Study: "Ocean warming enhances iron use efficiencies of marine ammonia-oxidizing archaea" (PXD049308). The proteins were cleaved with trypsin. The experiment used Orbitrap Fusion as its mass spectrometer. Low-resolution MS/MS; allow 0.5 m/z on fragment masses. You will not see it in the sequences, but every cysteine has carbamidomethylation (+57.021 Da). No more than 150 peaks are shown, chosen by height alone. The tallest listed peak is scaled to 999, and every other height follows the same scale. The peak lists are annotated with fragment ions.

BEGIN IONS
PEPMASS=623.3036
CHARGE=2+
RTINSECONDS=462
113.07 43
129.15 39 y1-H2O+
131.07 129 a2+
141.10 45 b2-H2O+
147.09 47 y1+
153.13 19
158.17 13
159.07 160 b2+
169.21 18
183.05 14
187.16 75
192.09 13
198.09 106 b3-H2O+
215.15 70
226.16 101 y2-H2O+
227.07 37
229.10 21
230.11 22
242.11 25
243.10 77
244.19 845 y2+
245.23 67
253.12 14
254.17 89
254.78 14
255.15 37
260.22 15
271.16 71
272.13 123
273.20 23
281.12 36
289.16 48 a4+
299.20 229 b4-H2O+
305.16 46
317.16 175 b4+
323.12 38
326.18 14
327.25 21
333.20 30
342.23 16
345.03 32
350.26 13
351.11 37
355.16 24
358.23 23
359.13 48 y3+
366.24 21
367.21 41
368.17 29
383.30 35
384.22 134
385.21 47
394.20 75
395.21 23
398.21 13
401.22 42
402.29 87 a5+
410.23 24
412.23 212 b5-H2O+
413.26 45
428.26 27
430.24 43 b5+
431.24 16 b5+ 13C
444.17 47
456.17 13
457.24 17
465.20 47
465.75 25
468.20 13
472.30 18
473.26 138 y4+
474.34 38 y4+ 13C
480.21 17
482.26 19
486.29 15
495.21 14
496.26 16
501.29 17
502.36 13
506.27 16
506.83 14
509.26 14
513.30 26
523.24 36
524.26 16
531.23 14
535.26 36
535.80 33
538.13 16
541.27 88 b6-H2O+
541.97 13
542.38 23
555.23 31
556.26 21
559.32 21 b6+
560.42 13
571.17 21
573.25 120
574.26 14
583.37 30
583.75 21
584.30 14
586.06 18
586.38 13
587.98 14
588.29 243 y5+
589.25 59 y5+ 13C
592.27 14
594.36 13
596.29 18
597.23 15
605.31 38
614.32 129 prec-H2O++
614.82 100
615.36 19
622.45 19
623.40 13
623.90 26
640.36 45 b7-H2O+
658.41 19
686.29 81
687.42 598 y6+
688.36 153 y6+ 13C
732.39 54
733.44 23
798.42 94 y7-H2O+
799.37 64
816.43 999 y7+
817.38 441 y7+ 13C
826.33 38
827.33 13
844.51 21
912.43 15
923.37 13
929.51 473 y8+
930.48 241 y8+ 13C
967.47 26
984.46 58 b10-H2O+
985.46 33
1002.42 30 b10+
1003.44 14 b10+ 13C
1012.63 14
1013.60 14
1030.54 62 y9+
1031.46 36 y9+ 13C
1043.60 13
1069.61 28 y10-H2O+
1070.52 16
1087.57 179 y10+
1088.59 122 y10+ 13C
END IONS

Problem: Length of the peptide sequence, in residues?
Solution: Peptide length = 12 residues.

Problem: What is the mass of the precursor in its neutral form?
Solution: It is 1244.593 Da, since (m/z − 1.00728) × 2 gives that value.

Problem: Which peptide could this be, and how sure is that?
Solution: GTGTIEVDNDPK [secure, 99%]

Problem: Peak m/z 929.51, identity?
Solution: mz=929.51; ion=y8+; description=the last 8 residues (IEVDNDPK), charge 1+

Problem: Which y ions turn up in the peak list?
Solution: y1, y2, y3, y4, y5, y6, y7, y8, y9 and y10.

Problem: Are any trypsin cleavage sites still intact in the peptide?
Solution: None were missed.